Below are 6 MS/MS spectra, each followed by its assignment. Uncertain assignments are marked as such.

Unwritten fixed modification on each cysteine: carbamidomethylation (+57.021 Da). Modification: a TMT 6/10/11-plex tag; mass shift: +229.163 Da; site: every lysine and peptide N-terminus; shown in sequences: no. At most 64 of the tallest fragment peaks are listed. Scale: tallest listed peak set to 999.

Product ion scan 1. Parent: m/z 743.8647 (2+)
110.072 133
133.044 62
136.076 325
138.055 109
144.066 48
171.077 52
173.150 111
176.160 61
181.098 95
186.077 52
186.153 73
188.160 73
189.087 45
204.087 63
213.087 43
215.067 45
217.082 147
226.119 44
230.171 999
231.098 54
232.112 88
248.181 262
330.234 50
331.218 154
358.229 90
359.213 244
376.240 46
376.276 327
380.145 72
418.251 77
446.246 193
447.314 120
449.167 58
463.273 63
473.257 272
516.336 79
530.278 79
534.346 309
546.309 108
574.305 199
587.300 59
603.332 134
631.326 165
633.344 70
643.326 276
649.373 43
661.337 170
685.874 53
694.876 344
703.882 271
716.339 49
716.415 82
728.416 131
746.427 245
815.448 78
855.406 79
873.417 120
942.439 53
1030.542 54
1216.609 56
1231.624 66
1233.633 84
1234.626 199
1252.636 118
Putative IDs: {"ESQS[Phospho]PDSAK": "high"}
Molecular formula: C53[13C]8H102N13[15N]2O25P
Precursor mass error: +2.0 ppm
Identified fragments: 376.276 [y(1)]; 447.314 [y(2)]; 534.346 [y(3)]; 649.373 [y(4)]; 746.427 [y(5)]; 359.213 [b(1)]; 446.246 [b(2)]; 574.305 [b(3)]; 516.336 [y(3)-H2O]; 728.416 [y(5)-H2O]; 815.448 [y(6)-H3PO4]; 1030.542 [y(8)-H3PO4]; 643.326 [b(4)-H3PO4]; 855.406 [b(6)-H3PO4]; 942.439 [b(7)-H3PO4]; 331.218 [a(1)]; 418.251 [a(2)]; 546.309 [a(3)]; 694.876 [parent-H3PO4++]; 230.171 [tag ion]

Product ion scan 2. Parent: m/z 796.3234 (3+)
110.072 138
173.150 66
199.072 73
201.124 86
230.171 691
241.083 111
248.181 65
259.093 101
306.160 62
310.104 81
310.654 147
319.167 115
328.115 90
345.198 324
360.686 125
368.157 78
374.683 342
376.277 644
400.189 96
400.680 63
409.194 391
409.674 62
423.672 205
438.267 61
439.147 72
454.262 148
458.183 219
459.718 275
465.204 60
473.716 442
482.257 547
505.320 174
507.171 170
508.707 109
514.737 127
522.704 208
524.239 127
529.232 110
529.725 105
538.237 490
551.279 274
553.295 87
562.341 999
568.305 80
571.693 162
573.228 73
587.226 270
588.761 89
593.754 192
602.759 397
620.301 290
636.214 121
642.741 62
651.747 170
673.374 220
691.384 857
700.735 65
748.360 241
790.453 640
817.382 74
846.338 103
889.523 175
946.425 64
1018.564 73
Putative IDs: {"DHS[Phospho]S[Phospho]QS[Phospho]EEEVVEGEK": "high"}
Molecular formula: C83[13C]8H148N21[15N]2O45P3
Precursor mass error: +2.6 ppm
Organism: Mus musculus
Identified fragments: 376.277 [y(1)]; 505.320 [y(2)]; 562.341 [y(3)]; 691.384 [y(4)]; 790.453 [y(5)]; 889.523 [y(6)]; 1018.564 [y(7)]; 345.198 [b(1)]; 482.257 [b(2)]; 673.374 [y(4)-H2O]; 551.279 [b(3)-H3PO4]; 846.338 [b(5)-H3PO4]; 423.672 [b(5)-H3PO4++]; 507.171 [b(6)-H3PO4++]; 571.693 [b(7)-H3PO4++]; 636.214 [b(8)-H3PO4++]; 700.735 [b(9)-H3PO4++]; 454.262 [a(2)]; 241.083 [internal EE-H2O]; 259.093 [internal EE]; 110.072 [imm. H]; 230.171 [tag ion]

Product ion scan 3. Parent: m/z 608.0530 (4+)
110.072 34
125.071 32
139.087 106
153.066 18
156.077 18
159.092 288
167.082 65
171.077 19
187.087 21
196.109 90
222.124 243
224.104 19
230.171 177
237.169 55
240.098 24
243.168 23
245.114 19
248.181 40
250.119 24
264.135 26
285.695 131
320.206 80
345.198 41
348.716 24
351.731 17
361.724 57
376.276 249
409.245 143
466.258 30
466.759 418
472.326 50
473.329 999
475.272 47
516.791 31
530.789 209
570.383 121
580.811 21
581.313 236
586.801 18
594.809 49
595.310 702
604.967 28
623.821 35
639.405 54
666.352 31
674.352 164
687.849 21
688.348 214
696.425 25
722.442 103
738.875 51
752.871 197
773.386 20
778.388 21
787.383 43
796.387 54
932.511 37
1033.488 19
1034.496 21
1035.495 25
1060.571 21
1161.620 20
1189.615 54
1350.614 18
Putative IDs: {"DKDDQEWESTS[Phospho]PPK": "high"}
Molecular formula: C94[13C]12H165N21[15N]3O38P
Precursor mass error: +2.5 ppm
Organism: Mus musculus
Identified fragments: 376.276 [y(1)]; 473.329 [y(2)]; 237.169 [y(2)++]; 570.383 [y(3)]; 285.695 [y(3)++]; 345.198 [b(1)]; 351.731 [b(2)++]; 409.245 [b(3)++]; 932.511 [b(4)]; 466.759 [b(4)++]; 1060.571 [b(5)]; 530.789 [b(5)++]; 1189.615 [b(6)]; 595.310 [b(6)++]; 688.348 [b(7)++]; 752.871 [b(8)++]; 796.387 [b(9)++]; 639.405 [y(4)-H3PO4]; 320.206 [y(4)-H3PO4++]; 1034.496 [y(13)-NH3++]; 586.801 [b(6)-NH3++]; 787.383 [b(9)-H2O++]; 1161.620 [a(6)]; 159.092 [imm. W]; 230.171 [tag ion]

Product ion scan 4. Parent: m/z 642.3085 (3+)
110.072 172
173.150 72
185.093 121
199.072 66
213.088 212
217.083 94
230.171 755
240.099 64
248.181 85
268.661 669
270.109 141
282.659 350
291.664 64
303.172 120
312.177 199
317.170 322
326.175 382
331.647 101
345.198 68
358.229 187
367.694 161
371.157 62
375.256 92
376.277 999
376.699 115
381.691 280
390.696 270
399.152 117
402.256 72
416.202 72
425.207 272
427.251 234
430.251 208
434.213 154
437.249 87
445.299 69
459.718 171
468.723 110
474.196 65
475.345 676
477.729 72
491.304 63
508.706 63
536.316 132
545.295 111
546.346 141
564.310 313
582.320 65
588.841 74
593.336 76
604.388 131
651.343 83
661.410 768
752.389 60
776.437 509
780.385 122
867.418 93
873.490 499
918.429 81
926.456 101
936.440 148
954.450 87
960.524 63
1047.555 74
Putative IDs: {"QS[Phospho]HSESSPDGEVK": "fairly high", "QSHS[Phospho]ESSPDGEVK": "very low"}
Molecular formula: C71[13C]8H128N19[15N]2O32P
Precursor mass error: +2.9 ppm
Organism: Mus musculus
Identified fragments for the first candidate: 376.277 [y(1)]; 475.345 [y(2)]; 604.388 [y(3)]; 661.410 [y(4)]; 776.437 [y(5)]; 873.490 [y(6)]; 437.249 [y(6)++]; 960.524 [y(7)]; 1047.555 [y(8)]; 358.229 [b(1)]; 331.647 [b(3)++]; 427.251 [b(2)-H3PO4]; 564.310 [b(3)-H3PO4]; 282.659 [b(3)-H3PO4++]; 651.343 [b(4)-H3PO4]; 326.175 [b(4)-H3PO4++]; 780.385 [b(5)-H3PO4]; 390.696 [b(5)-H3PO4++]; 867.418 [b(6)-H3PO4]; 434.213 [b(6)-H3PO4++]; 474.196 [b(6)-H2O++]; 954.450 [b(7)-H3PO4]; 477.729 [b(7)-H3PO4++]; 185.093 [internal SP]; 199.072 [internal SE-H2O]; 213.088 [internal PD]; 217.083 [internal SE]; 270.109 [internal PDG]; 399.152 [internal PDGE]; 110.072 [imm. H]; 230.171 [tag ion]

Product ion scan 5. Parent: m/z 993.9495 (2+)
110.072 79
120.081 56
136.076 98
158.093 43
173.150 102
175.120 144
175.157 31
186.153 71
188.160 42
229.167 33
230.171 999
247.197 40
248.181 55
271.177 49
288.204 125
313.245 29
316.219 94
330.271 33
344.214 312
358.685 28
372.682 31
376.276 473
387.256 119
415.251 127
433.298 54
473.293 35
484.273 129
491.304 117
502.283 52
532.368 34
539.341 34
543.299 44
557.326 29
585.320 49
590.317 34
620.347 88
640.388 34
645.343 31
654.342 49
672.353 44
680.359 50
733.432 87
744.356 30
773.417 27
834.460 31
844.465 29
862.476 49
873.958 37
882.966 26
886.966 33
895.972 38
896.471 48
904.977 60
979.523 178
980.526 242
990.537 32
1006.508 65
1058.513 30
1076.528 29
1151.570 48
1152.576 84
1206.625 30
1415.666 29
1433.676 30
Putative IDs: {"NAST[Phospho]S[Phospho]FQELEDK": "low", "NAS[Phospho]TS[Phospho]FQELEDK": "low"}
Organism: Mus musculus
Identified fragments for the first candidate: 376.276 [y(1)]; 491.304 [y(2)]; 620.347 [y(3)]; 733.432 [y(4)]; 862.476 [y(5)]; 990.537 [y(6)]; 344.214 [b(1)]; 415.251 [b(2)]; 502.283 [b(3)]; 473.293 [y(2)-H2O]; 844.465 [y(5)-H2O]; 1206.625 [y(8)-H3PO4]; 484.273 [b(3)-H2O]; 585.320 [b(4)-H3PO4]; 316.219 [a(1)]; 387.256 [a(2)]; 120.081 [imm. F]; 230.171 [tag ion]

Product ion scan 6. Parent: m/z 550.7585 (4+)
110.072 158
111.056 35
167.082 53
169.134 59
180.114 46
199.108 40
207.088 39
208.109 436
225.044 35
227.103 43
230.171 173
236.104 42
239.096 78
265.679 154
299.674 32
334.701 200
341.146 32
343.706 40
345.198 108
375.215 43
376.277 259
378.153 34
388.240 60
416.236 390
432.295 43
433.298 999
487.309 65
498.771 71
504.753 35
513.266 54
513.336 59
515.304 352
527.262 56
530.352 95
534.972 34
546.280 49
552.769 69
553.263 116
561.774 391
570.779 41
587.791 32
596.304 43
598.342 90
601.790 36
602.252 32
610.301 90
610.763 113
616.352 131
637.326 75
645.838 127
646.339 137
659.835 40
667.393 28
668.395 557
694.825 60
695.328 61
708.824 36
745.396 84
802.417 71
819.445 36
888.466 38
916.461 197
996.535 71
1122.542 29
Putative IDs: {"DAVTEGNHS[Phospho]PVSS[Phospho]PGK": "medium", "DAVTEGNHS[Phospho]PVS[Phospho]SPGK": "very low"}
Organism: Mus musculus
Identified fragments for the first candidate: 376.277 [y(1)]; 433.298 [y(2)]; 530.352 [y(3)]; 265.679 [y(3)++]; 345.198 [b(1)]; 416.236 [b(2)]; 515.304 [b(3)]; 616.352 [b(4)]; 745.396 [b(5)]; 802.417 [b(6)]; 916.461 [b(7)]; 527.262 [b(8)++]; 610.763 [b(9)++]; 708.824 [b(11)++]; 343.706 [y(5)-H3PO4++]; 598.342 [b(4)-H2O]; 1122.542 [b(9)-H3PO4]; 561.774 [b(9)-H3PO4++]; 602.252 [b(9)-NH3++]; 610.301 [b(10)-H3PO4++]; 659.835 [b(11)-H3PO4++]; 388.240 [a(2)]; 487.309 [a(3)]; 888.466 [a(7)]; 110.072 [imm. H]; 230.171 [tag ion]

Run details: The sample material stems from Mus musculus.